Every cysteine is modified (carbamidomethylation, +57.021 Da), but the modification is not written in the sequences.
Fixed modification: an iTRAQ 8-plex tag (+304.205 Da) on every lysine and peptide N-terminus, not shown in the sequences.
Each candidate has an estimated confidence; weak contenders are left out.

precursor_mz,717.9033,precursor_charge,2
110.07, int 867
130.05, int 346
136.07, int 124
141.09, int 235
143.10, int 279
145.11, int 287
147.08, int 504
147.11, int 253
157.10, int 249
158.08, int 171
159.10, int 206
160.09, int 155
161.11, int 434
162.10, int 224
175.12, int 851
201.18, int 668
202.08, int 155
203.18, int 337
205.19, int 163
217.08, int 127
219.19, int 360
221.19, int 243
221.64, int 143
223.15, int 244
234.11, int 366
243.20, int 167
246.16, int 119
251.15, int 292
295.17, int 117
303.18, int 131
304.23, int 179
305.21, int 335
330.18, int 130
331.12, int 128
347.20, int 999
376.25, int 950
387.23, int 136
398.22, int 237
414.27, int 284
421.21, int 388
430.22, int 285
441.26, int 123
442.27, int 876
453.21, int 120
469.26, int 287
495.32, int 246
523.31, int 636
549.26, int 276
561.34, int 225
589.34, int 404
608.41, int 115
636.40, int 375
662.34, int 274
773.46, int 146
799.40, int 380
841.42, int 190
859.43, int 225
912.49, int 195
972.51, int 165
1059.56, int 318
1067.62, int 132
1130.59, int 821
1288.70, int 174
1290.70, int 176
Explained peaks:
| m/z | ion |
|---|---|
| 110.07 | immonium H |
| 175.12 | y1 |
| 246.16 | y2 |
| 347.20 | y3 |
| 376.25 | b1 |
| 398.22 | internal FIH |
| 453.21 | internal HISD |
| 495.32 | a2 |
| 523.31 | b2 |
| 549.26 | y5 |
| 608.41 | a3 |
| 636.40 | b3 |
| 662.34 | y6 |
| 773.46 | b4 |
| 799.40 | y7 |
| 912.49 | y8 |
| 1059.56 | y9 |
Peptide call: AFIHISDTAR (99%)
Modified residues: only the fixed ones; Chemical formula: C57[13C]7H103N18[15N]O18; Matched intensity: 36%; Bond coverage: 8 of 9; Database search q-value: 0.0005; Species: Phaeodactylum tricornutum; Measured neutral mass: 1433.792 Da

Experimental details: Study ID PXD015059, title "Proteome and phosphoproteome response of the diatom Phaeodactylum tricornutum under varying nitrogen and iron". Sampled organism(s): Phaeodactylum tricornutum. Sample details: material: cells. Peptides were produced with trypsin as the protease. The mass spectrometer was LTQ Orbitrap Velos.